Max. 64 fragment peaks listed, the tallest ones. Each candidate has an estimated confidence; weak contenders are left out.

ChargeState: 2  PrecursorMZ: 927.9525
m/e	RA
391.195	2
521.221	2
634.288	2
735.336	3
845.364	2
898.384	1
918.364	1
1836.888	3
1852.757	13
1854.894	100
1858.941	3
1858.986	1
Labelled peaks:
  1854.894 precursor+
Top hit: KGGTQNSVFEFIGDEAR 0.60
Observed mass: 1853.890 Da

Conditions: The sample derives from Akkermansia muciniphila ATCC BAA-835. Sample conditions: strain: ATCC BAA-835; treatment: monoculture; medium: BHI base medium; material: cell pellet; time: 24 h. Proteolytic enzyme: trypsin. Measurements were performed with timsTOF Pro as the instrument.